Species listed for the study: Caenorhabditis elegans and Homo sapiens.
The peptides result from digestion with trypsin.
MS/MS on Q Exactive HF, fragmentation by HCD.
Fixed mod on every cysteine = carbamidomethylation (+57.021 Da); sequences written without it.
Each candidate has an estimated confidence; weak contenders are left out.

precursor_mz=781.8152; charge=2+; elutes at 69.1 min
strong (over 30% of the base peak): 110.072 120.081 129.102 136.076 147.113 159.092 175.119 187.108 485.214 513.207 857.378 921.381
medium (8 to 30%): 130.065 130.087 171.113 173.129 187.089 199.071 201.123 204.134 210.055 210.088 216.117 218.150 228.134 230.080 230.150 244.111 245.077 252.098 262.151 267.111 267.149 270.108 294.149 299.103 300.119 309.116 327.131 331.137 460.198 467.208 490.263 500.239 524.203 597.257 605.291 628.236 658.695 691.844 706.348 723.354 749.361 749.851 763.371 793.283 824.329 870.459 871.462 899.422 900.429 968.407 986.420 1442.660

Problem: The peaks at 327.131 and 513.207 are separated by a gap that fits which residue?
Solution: Gap: 186.076 | Match: tryptophan (W) | Residue mass: 186.079

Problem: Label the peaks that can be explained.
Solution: y1 +K 147.113 | y2 +M(+15.99) 294.149 | y4 +DD 524.203 | y6 +YH 824.329 | y7 +P 921.381 | b3 +(-17.03)-QAS 270.108 | b4 +G 327.131 | b5 +W 513.207 | y1-H2O 129.102 | y1-NH3 130.087 | y2-CH4SO 230.150 | y7-CH4SO 857.378 | y8-CH4SO 986.420 | b3-H2O 252.098 | a5 485.214 | int(PYHDD) 628.236 | immonium H 110.072 | immonium Y 136.076 | immonium W 159.092

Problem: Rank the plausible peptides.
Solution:
1. (-17.03)-QASGWEPYHDDM(+15.99)K (very high)

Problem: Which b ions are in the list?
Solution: b3, b4 and b5.